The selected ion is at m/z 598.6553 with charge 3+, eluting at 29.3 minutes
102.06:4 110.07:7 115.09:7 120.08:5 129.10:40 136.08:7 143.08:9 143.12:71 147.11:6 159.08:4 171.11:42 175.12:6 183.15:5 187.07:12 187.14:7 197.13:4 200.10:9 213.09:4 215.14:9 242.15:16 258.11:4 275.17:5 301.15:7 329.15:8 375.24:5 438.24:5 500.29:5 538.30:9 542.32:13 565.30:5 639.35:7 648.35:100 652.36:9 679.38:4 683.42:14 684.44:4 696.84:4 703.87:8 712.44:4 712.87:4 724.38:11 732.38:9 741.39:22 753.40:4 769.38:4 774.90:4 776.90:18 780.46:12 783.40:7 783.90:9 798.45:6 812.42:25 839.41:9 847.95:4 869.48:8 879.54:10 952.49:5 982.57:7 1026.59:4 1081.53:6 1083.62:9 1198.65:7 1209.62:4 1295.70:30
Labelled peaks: y1 = 147.11, y3 = 275.17, y4 = 438.24, y6 = 652.36, y7 = 780.46, y8 = 879.54, y9 = 1026.59, y10 = 1083.62, y10^2 = 542.32, y11 = 1198.65, y12 = 1295.70, y12^2 = 648.35, y13^2 = 712.87, y14^2 = 741.39, y15^2 = 776.90, y16^2 = 812.42, b2 = 171.11, b3 = 242.15, y1-H2O = 129.10, y12-H2O^2 = 639.35, y13-H2O^2 = 703.87, y14-H2O^2 = 732.38, a2 = 143.12, internal AA-CO = 115.09, internal AA = 143.08, internal GE-CO = 159.08, internal GE = 187.07, internal AAG = 200.10, internal PD = 213.09, internal AGE = 258.11, internal AAGE = 329.15, internal FVK = 375.24, Imm-E = 102.06, Imm-F = 120.08, Imm-Y = 136.08
Rank 1: AVAAGEPDGFVKTLYGAK - 99%
Modifications: none; Formula: C82H128N20O25; Calculated mass: 1792.9359 Da; Matched intensity: 75%; Bonds covered: 14 of 17; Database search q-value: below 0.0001; Source protein: Dihydrolipoyl dehydrogenase (Amuc_1689, B2UM63); Position in protein: 383-400; Taxon: Akkermansia muciniphila; Order not fixed by the main ion series: A1-V2, T13-L14, G16-A17
Probable co-eluting peptide: TLLADPVAAAVR (2+, m/z 598.85): y1 = 175.12, b2 = 215.14, y7 = 683.42, y8 = 798.45, y9 = 869.48, y10 = 982.57

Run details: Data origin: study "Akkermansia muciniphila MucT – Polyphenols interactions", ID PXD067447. Organism: Akkermansia muciniphila ATCC BAA-835. The sample: strain: MucT (ATCC BAA-835); material: cells; medium: basal medium; treatment: vehicle control; time: 21 h. Peptides were generated by digestion with trypsin. Setup: Orbitrap Exploris 480, HCD.